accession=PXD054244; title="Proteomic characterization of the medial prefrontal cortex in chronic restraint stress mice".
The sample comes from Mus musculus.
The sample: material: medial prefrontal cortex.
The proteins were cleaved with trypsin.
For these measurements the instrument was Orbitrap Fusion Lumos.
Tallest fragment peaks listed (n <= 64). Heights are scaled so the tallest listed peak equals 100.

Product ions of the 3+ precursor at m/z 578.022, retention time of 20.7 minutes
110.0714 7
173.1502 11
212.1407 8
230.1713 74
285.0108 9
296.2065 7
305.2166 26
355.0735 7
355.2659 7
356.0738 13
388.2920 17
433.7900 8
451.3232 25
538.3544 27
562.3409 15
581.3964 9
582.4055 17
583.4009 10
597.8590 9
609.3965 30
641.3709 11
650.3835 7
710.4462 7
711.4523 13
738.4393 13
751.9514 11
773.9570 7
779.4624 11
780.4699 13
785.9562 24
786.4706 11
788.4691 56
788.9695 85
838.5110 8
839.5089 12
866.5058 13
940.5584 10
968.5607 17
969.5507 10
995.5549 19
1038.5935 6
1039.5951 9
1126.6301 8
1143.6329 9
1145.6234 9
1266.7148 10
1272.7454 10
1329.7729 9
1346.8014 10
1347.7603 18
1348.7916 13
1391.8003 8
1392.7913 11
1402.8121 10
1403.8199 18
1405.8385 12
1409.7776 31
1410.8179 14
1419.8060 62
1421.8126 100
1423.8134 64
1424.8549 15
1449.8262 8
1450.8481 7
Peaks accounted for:
305.22	intact tag
433.79	b2²⁺
451.32	y1
538.35	y2
562.34	b4²⁺
597.86	b5²⁺
609.40	y3
641.37	b6²⁺
738.44	y4
866.51	y5
995.55	y6
Match: (+304.21)-K(+304.21)EQEASK(+304.21) (prob. 0.90)
Chemical formula: C57[13C]21H133N13[15N]6O23
Matched intensity: 17%
Cleavages seen: 6 of 6
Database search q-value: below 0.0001